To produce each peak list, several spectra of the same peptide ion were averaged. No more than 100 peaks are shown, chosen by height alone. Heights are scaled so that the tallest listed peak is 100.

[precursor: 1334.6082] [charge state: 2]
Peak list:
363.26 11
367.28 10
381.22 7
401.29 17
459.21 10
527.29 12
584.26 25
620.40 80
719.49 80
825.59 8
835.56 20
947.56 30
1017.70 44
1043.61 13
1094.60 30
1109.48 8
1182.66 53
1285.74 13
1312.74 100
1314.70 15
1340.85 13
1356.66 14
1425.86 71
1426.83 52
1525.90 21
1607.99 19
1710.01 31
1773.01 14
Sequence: EAC[+57.0215]DSGLYTM[+15.9949]VIMSFLDVYGPQR (probable)
Modified residues: carbamidomethylation on C3 and oxidation on M10 | Elemental formula: C116H178N28O38S3 | Theoretical neutral mass: 2667.2019 Da | Share of listed intensity explained: 59% | Cleavages seen: 7 of 22
Marked peaks: b4-NH3 at 459.21 | y5 at 620.40 | y6 at 719.49 | y8 at 947.56 | y9 at 1094.60 | y11 at 1312.74 | b12 at 1356.66 | y12 at 1425.86 | y12 isotope at 1426.83 | y15 at 1773.01

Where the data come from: The sample under study is from Zea mays. Fragmented by HCD. Fragment masses are of low resolution, good to about 0.5 m/z.